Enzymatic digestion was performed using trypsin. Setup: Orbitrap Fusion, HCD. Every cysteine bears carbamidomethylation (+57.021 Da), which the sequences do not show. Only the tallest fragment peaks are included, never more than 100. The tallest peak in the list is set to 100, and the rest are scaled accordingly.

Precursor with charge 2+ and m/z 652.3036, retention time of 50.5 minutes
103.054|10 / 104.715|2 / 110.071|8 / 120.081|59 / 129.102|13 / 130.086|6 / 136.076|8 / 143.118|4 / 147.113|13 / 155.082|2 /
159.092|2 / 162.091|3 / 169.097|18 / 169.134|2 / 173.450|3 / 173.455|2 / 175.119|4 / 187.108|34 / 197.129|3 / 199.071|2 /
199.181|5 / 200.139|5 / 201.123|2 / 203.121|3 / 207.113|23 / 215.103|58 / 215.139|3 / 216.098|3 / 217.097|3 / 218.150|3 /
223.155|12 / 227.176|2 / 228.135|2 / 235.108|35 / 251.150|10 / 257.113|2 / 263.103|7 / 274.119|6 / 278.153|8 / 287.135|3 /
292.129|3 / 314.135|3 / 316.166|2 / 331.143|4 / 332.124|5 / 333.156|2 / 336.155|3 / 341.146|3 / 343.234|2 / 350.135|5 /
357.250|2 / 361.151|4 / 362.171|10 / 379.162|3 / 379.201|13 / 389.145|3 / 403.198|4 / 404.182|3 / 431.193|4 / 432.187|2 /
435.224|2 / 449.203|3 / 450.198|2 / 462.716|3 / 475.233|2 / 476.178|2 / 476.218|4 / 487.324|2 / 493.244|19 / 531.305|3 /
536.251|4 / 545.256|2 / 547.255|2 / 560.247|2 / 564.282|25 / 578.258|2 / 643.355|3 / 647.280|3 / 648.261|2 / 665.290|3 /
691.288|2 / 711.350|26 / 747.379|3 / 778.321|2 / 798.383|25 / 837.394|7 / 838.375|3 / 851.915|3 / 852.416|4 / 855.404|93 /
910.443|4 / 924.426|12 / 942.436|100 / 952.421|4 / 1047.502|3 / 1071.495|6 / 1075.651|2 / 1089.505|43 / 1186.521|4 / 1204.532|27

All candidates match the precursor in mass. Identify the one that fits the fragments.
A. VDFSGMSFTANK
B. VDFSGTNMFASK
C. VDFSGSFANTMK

Option C. Tally of matched b and y ions: 10 for A, 10 for B and 15 for C.

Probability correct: 99%
Fragment annotation: 120.081: immonium F, 129.102: y1-H2O, 130.086: y1-NH3, 147.113: y1, 187.108: a2, 207.113: FS-CO internal, 215.103: b2, 216.098: NT internal, 217.097: FS-H2O internal, 235.108: FS internal, 263.103: DF internal, 274.119: FSG-H2O internal, 278.153: y2, 287.135: ANT internal, 292.129: FSG internal, 332.124: DFS-H2O internal, 333.156: FAN internal, 350.135: DFS internal, 362.171: b3, 379.162: FSGS internal, 379.201: y3, 431.193: b4-H2O, 449.203: b4, 462.716: y9-H2O(2+), 475.233: y4-H2O, 476.218: y4-NH3, 493.244: y4, 536.251: y10-H2O(2+), 545.256: y10(2+), 547.255: y5-NH3, 564.282: y5, 711.350: y6, 798.383: y7, 837.394: y8-H2O, 838.375: y8-NH3, 855.404: y8, 924.426: y9-H2O, 942.436: y9, 1071.495: y10-H2O, 1089.505: y10, 1186.521: y11-H2O, 1204.532: y11